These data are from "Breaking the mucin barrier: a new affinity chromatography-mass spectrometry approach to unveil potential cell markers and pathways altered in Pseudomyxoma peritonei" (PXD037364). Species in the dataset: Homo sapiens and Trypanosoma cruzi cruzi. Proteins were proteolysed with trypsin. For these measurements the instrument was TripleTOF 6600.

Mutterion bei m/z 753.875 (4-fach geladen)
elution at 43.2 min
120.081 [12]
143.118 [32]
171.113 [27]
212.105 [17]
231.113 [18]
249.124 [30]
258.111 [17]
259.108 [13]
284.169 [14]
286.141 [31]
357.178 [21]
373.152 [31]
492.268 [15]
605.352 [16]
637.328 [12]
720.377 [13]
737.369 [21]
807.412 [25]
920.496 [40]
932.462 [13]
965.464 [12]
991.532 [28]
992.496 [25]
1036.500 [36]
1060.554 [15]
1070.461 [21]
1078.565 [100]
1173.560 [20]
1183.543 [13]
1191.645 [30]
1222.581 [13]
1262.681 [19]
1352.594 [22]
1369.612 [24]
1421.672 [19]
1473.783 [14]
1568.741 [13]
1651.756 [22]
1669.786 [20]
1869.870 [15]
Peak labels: 143.12 a2; 171.11 b2; 212.11 int. PN; 258.11 int. ADA; 284.17 y2; 286.14 b3; 357.18 b4; 492.27 y4; 605.35 y5; 720.38 y6; 807.41 y7; 920.50 y8; 991.53 y9; 1060.55 y10-H2O; 1078.57 y10; 1191.65 y11; 1262.68 y12; 1473.78 y14
Peptide call: VADALTNAVAHVDDM[+15.9949]PNALSALSDLHAHK
Conf.: high, 99%
Explained intensity: 53%
Bonds covered: 14 of 28
Protein match: Hemoglobin subunit alpha (HBA1, P69905)
Location: 63-91
Observed mass: 3011.471 Da
Probably mixed in: EFNAETFTFHADIC[+57.0215]TLSEK, charge 3, m/z 754.01; its peaks: 965.46 y8; 1036.50 y9; 1173.56 y10; 1421.67 y12; 1568.74 y13; 1669.79 y14; 1869.87 y16